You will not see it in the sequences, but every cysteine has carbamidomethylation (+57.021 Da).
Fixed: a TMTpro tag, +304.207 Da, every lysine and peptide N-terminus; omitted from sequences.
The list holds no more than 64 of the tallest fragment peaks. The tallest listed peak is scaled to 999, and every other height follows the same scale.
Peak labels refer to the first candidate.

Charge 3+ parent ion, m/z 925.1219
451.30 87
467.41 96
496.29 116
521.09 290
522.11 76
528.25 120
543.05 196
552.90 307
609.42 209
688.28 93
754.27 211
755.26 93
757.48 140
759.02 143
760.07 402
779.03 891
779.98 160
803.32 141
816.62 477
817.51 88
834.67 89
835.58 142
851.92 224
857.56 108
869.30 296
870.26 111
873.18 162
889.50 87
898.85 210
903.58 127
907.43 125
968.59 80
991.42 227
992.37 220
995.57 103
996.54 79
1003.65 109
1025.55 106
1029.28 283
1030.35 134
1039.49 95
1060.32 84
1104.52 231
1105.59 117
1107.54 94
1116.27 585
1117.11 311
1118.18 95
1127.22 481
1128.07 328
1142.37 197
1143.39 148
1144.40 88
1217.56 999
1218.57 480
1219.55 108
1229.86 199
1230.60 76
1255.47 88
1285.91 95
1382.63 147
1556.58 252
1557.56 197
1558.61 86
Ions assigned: y4 = 543.05; y6 +PN = 754.27; y7 +D = 869.30; y8 +C = 1029.28; y9 +L = 1142.37; y10 +I = 1255.47; y13 +PGF = 1556.58; y13^2 = 779.03; y14^2 +L = 835.58; b6 = 991.42; b7 +I = 1104.52; b7^2 = 552.90; b8 +L = 1217.56; b11^2 +PGF = 760.07; b12^2 +I = 816.62; b13^2 +L = 873.18; b17^2 = 1116.27; b19^2 +NL = 1229.86; y6 13C = 755.26; y7 13C = 870.26; y8 13C = 1030.35; b7 13C = 1105.59; y9 13C = 1143.39; b8 13C = 1218.57; y13 13C = 1557.56
Top hit: GIEEEEILPGFILCDPNNLCH, 90%
Formula: C115[13C]7H190N28[15N]2O39S2
Calculated monoisotopic mass: 2772.3423 Da
Precursor mass error: +0.6 ppm
Backbone bonds with an ion: 10 of 20
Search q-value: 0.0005
Protein: Eukaryotic peptide chain release factor GTP-binding subunit ERF3A (GSPT1, P15170)
Taxon: Homo sapiens
Precursor neutral mass: 2772.344 Da
Order not fixed by the main ion series: G1-E6, P9-F11, P16-N17, N18-L19, C20-H21

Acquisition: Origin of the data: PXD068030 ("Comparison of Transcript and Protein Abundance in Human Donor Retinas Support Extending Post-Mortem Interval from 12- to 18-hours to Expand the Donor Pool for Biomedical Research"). The biological material was derived from Homo sapiens. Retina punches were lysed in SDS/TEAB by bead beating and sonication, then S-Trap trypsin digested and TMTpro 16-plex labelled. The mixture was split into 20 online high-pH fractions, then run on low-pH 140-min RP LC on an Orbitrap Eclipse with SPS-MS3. Sample details: material: retina (macular punch inferior to fovea); mixed in multiplex: post-mortem interval 12 h and 18 h, 7 donors; fraction: high pH fraction 21% acetonitrile. The protease used was trypsin. For these measurements the instrument was Orbitrap Eclipse and fragmentation was done by CID. Fragments were measured at unit resolution, so match them within 0.5 m/z.